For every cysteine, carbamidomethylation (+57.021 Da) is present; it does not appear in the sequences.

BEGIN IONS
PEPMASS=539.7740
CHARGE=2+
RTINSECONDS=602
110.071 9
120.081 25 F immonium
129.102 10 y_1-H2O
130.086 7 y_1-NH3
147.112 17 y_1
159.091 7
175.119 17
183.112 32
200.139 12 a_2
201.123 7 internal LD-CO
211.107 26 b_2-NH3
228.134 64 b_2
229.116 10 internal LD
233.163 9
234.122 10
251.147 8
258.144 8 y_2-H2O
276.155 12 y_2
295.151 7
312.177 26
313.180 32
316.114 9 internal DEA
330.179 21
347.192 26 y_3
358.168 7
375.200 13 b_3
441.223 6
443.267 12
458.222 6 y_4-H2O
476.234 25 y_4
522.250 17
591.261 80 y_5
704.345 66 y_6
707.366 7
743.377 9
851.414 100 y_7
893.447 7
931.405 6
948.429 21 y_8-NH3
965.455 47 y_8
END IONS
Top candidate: LNFLDEAEK, 99%
Modifications: none | Monoisotopic mass: 1077.5342 Da | Precursor mass error: -0.7 ppm | Share of listed intensity explained: 70% | Backbone bonds with an ion: 8 of 8 | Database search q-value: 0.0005 | Order taken from the database: none

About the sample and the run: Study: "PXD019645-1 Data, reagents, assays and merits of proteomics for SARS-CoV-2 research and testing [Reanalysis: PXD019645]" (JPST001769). Cell line proteomes, likely fractionated for deep coverage and in part stable isotope labelled; LC-MS/MS on Orbitrap Fusion Lumos; reprocessed with MaxQuant. The proteins underwent trypsin digestion. Recorded on Orbitrap Fusion Lumos.